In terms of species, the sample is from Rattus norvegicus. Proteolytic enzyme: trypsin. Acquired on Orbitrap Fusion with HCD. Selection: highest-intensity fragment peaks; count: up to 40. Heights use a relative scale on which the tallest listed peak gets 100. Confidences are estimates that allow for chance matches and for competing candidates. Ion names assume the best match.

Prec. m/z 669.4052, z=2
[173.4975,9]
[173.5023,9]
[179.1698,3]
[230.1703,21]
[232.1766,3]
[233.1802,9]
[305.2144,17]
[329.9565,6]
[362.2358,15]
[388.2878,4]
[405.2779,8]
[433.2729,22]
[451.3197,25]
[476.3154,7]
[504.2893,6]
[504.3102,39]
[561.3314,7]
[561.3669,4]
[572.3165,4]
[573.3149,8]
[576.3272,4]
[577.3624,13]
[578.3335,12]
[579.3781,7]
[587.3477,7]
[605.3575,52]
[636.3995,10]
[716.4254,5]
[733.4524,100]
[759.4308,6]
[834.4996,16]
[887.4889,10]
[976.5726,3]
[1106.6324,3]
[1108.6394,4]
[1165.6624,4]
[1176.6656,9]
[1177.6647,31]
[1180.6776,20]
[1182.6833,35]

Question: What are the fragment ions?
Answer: {"y1 +K(+304.21)": 451.3197, "y2 +Q": 579.3781, "y3 +G": 636.3995, "y4 +P": 733.4524, "y5 +T": 834.4996, "y7 +AA": 976.5726, "b1 +(+304.21)-G": 362.2358, "b2 +A": 433.2729, "b3 +A": 504.3102, "b4 +T": 605.3575, "b6 +PG": 759.4308, "b7 +Q": 887.4889, "y2-H2O": 561.3669, "y4-NH3": 716.4254, "b4-H2O": 587.3477, "a2": 405.2779, "a3": 476.3154, "a4": 577.3624, "whole tag": 305.2144}

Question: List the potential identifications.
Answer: {"(+304.21)-GAATPGQK(+304.21)": 0.99}

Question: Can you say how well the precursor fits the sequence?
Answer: The error is -0.1 ppm, given a calculated m/z of 669.4053.

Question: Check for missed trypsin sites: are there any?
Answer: It has none.

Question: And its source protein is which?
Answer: Microtubule-associated protein tau (Mapt, P19332), residues 467 to 474; number of other genes with the same peptide: 2.

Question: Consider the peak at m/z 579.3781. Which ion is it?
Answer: m/z 579.3781 represents y2, namely the last 2 residues (QK), charge 1+.